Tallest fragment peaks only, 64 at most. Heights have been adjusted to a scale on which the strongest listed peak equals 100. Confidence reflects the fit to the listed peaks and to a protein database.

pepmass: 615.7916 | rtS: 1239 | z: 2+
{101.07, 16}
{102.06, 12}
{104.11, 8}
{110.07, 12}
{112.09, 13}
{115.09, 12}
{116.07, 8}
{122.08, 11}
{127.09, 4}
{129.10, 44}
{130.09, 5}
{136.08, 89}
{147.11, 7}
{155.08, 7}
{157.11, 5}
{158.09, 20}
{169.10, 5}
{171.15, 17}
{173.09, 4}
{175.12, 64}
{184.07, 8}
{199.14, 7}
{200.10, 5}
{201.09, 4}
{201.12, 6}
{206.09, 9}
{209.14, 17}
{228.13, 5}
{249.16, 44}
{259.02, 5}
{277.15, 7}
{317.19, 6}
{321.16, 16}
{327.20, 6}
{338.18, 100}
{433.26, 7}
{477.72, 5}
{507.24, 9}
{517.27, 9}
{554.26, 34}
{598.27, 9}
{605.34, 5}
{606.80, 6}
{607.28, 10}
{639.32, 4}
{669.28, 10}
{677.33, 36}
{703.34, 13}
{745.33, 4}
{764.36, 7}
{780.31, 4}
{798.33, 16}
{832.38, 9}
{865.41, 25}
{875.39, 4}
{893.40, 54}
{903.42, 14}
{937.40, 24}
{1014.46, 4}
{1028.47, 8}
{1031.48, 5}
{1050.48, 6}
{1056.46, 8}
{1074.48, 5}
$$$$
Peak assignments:
mz,ion
175.12,y1
338.18,y2
554.26,y4
669.28,y5
798.33,y6
477.72,y7++
277.15,b2
433.26,b3
677.33,b5
764.36,b6
893.40,b7
1056.46,b8
157.11,y1-H2O
158.09,y1-NH3
321.16,y2-NH3
780.31,y6-H2O
937.40,y7-NH3
1050.48,y8-NH3
875.39,b7-H2O
249.16,a2
865.41,a7
1028.47,a8
607.28,precursor-NH3++
102.06,immonium E
112.09,immonium R-NH3
136.08,immonium Y
Best match: YIREDSEYR
Probability correct: 99%
PTMs: none
Calculated monoisotopic mass: 1229.5677 Da
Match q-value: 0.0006
Order taken from the database: Y1-I2
Probably co-isolated: VVQAEGEAEAAR [z=2] - b2 199.14, y3 317.19, b3 327.20, y5 517.27, y7 703.34, y8 832.38, y9 903.42, y10 1031.48

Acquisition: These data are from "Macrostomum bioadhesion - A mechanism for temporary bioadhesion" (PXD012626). The biological material was derived from Macrostomum lignano. Cleavage enzyme: trypsin. Precursors were fragmented using HCD; instrument: Q Exactive.